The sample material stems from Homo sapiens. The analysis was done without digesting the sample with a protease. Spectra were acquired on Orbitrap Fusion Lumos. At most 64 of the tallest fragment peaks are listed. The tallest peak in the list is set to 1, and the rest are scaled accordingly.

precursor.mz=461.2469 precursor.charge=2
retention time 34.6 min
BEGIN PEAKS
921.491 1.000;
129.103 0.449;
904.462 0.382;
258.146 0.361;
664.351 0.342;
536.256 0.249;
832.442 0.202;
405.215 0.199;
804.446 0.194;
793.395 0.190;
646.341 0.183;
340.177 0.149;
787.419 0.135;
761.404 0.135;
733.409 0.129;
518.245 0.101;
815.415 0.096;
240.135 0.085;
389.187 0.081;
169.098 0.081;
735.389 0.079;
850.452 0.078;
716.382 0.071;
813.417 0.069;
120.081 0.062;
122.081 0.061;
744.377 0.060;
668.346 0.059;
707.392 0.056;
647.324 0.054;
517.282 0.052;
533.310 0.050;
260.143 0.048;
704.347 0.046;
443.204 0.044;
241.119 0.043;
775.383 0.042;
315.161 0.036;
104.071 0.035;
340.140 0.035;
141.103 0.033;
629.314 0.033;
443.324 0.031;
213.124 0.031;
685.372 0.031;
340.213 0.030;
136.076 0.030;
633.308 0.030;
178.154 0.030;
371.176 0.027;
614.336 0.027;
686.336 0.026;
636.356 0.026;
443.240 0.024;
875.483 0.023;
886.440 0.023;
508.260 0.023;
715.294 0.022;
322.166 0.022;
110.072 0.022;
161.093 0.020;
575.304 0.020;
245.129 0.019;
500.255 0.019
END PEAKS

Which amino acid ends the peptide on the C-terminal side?
Alanine [A].

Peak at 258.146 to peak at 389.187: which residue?
The step is 131.041; methionine (M) has residue mass 131.040 and matches it.

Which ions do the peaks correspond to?
y2 161.093; y4 405.215; y5 533.310; y7 793.395; b2 258.146; b3 389.187; b4 517.282; b5 664.351; b6 761.404; b7 832.442; y7-H2O 775.383; b2-H2O 240.135; b2-NH3 241.119; b3-H2O 371.176; b4-NH3 500.255; b5-H2O 646.341; b5-NH3 647.324; b6-NH3 744.377; b7-NH3 815.415; a5 636.356; a6 733.409; a7 804.446; precursor 921.491; internal EMKF 536.256; imm(F) 120.081

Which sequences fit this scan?
KEMKFPAA - 99%

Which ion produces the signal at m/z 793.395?
The ion y7 accounts for m/z 793.395: the last 7 residues (EMKFPAA), charge 1+.

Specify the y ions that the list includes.
y2, y4, y5 and y7.

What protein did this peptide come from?
Probable ATP-dependent RNA helicase DDX41 (DDX41, Q9UJV9), residues 184 to 191.

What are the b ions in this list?
b2, b3, b4, b5, b6 and b7.